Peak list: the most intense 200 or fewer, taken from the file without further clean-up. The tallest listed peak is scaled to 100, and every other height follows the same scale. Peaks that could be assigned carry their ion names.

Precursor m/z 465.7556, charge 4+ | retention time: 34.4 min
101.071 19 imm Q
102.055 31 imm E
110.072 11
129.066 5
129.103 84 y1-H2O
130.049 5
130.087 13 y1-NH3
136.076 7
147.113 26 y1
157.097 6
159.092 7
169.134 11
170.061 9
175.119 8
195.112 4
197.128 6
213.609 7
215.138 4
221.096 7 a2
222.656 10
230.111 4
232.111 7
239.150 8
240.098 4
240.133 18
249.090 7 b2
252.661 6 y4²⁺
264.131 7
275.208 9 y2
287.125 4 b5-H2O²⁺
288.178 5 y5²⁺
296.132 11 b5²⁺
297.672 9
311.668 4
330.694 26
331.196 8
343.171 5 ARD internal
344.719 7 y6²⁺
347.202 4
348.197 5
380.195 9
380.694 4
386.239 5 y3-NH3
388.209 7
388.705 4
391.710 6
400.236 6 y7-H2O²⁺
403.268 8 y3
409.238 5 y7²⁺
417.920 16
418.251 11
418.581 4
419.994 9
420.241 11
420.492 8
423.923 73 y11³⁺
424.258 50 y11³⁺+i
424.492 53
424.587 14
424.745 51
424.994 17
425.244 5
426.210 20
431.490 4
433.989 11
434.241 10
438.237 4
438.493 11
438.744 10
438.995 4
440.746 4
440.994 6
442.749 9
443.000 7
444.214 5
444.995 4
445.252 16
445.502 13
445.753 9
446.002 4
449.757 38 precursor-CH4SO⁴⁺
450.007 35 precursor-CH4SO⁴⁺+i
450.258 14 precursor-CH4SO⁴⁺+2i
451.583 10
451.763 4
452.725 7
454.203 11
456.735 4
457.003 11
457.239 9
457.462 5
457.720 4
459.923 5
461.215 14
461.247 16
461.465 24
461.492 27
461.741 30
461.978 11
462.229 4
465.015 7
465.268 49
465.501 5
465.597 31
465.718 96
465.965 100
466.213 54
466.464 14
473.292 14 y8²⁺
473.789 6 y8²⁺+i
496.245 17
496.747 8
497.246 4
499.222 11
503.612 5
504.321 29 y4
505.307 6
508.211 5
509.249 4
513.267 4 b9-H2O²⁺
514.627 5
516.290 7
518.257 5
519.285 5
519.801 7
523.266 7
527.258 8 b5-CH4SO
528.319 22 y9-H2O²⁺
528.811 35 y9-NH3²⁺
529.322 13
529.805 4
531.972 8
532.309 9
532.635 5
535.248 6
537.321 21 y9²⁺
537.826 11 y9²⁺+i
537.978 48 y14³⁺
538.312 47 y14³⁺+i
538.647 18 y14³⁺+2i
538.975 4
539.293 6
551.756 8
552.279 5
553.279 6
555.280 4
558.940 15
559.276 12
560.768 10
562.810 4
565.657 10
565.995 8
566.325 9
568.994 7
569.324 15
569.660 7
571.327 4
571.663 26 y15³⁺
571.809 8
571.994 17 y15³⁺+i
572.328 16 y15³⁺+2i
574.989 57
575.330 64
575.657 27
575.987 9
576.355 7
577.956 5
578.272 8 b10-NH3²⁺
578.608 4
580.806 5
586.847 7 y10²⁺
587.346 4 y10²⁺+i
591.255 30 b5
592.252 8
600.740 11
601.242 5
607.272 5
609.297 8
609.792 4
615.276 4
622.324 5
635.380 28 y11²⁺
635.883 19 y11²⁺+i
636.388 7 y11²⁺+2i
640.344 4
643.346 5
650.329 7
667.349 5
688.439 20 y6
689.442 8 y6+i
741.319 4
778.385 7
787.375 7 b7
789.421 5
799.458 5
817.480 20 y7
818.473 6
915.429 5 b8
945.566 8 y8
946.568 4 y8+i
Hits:
- M(ox)TARDPVQKELATQKK - firm, 99%
Monoisotopic mass: 1858.9935 Da; Mass error: -0.1 ppm; Explained intensity: 36%; Backbone bonds with an ion: 13 of 15; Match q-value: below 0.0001; Observed mass: 1858.993 Da

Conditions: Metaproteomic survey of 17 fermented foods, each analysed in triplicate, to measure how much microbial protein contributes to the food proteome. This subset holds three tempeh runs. Conditions of this sample: material: tempeh; extract: SDS lysate, S-Trap tryptic peptides. The proteins were cleaved with trypsin. Spectra from Orbitrap Exploris 480, fragmentation method HCD.